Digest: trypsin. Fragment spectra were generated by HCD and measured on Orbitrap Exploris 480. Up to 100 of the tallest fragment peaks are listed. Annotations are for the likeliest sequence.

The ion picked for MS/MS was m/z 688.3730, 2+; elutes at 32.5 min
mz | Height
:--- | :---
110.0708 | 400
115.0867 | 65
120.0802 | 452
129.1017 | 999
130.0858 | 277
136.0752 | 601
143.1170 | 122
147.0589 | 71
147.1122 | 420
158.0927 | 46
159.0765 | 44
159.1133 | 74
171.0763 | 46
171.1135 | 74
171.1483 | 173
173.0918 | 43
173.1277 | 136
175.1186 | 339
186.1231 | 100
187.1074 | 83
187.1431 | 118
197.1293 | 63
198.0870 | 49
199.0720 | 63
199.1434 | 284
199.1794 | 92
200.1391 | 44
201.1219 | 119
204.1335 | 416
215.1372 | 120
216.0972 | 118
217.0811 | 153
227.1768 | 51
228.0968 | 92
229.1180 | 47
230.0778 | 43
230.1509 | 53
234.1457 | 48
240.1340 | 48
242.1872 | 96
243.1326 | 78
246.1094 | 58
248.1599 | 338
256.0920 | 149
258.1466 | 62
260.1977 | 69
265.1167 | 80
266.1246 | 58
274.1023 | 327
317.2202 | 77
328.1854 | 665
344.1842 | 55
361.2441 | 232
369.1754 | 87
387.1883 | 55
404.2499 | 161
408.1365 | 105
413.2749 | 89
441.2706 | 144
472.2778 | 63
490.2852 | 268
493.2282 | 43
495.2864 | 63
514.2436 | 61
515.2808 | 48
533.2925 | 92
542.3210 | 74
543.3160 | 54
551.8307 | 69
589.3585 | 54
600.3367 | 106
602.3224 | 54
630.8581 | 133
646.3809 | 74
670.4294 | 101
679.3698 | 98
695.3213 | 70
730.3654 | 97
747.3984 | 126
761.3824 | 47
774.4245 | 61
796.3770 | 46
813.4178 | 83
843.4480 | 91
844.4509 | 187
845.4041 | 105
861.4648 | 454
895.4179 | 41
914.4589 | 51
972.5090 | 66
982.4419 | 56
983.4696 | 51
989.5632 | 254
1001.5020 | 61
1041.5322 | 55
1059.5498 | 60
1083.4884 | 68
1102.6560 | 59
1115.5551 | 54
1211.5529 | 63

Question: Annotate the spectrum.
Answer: y1 147.1122, y2 204.1335, y3 317.2202, y4 404.2499, y5 533.2925, y6 646.3809, y7 774.4245, y8 861.4648, y9 989.5632, y9++ 495.2864, y10 1102.6560, y10++ 551.8307, y12++ 630.8581, b3 274.1023, b4 387.1883, b5 515.2808, b6 602.3224, b7 730.3654, b8 843.4480, b9 972.5090, b10 1059.5498, y1-H2O 129.1017, y1-NH3 130.0858, y2-H2O 186.1231, y2-NH3 187.1074, y8-NH3 844.4509, y10-NH3++ 543.3160, b3-H2O 256.0920, b4-H2O 369.1754, b10-H2O 1041.5322, a3 246.1094, parent-H2O++ 679.3698, int(SLG-H2O) 240.1340, int(SLG) 258.1466

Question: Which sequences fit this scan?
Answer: DGTLKSQLESLGK (98%)

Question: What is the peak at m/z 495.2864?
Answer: You are looking at y9++ at m/z 495.2864, which corresponds to the last 9 residues (KSQLESLGK), charge 2+.

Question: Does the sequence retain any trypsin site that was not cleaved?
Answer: 1, namely after K5.